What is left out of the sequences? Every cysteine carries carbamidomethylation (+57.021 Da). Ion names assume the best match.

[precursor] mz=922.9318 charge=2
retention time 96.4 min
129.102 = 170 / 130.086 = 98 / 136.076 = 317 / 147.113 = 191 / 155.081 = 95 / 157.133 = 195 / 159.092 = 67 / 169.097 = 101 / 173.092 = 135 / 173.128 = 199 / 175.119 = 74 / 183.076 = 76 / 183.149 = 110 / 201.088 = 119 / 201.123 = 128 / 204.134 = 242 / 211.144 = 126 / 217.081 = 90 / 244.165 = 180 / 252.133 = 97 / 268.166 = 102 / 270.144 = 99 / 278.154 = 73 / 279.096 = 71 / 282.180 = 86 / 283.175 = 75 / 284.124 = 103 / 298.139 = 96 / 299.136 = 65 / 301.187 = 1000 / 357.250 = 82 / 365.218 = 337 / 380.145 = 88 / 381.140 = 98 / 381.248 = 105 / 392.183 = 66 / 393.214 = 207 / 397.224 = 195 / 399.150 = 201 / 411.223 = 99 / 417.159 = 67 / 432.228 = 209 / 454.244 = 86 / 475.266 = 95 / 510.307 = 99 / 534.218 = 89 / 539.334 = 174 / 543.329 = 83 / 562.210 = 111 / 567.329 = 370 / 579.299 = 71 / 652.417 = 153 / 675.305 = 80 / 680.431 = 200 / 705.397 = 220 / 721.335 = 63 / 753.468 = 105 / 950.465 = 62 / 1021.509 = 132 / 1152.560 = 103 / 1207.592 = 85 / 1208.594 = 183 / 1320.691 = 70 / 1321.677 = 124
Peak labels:
129.10: y1-H2O
130.09: y1-NH3
136.08: immonium Y
147.11: y1
173.09: a2
183.08: b2-H2O
201.09: b2
204.13: y2
283.18: y3-H2O
284.12: b3-H2O
301.19: y3
380.15: int TDY
392.18: int DYL
399.15: b4-H2O
417.16: b4
432.23: y4
562.21: b5-H2O
579.30: y5
675.31: b6-H2O
950.47: y9
1021.51: y10
1152.56: y11
Peptide call: EATDYLMANGVTFMPGK (prob. 99%)
Elemental formula: C81H125N19O26S2 | Theoretical neutral mass: 1843.8485 Da | Precursor error: +0.3 ppm | Explained intensity: 41% | Backbone bonds with an ion: 10 of 16 | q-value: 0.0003 | Observed mass: 1843.849 Da

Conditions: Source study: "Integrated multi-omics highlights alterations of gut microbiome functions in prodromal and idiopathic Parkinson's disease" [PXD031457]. The sample: organism: human gut metagenome; material: feces. Protease for the digest: trypsin. These spectra were measured on Q Exactive HF.